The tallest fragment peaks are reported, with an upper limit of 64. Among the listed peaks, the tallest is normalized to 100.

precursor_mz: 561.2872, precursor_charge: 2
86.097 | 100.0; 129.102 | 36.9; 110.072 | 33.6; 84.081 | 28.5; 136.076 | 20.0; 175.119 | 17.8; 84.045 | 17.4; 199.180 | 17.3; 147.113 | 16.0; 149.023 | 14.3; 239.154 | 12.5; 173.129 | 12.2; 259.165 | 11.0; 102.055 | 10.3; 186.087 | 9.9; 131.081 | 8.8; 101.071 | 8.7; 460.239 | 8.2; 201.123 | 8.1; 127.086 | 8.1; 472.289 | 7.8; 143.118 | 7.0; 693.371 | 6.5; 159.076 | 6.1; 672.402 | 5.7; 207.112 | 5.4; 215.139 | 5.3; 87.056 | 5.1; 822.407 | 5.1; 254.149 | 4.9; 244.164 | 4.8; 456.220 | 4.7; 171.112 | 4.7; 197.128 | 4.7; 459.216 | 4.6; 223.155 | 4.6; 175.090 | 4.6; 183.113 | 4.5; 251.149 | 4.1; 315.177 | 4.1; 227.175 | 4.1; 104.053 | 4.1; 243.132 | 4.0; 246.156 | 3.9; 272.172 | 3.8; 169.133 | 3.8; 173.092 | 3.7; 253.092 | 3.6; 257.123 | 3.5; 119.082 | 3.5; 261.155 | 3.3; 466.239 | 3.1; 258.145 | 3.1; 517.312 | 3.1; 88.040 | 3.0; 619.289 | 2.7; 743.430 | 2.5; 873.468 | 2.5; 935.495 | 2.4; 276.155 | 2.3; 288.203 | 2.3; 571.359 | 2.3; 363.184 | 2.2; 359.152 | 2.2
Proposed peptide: LIEFYHDGK, low
Observed mass: 1120.560 Da
Labelled peaks:
ion	m/z
y1 +K	147.113
y4 +HDG	456.220
y5 +Y	619.289
b2 +LI	227.175
y1-H2O	129.102
a2	199.180
imm(E-H2O)	84.045
imm(K-NH3)	84.081
imm(L/I)	86.097
imm(D)	88.040
imm(E)	102.055
imm(H)	110.072
imm(Y)	136.076

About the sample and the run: Material from Schistosoma mansoni was analysed. Recorded for this sample: material: male posterior third (back end); time: adult, 45 days after mouse infection; sex: male. The peptides come from proteins digested with trypsin.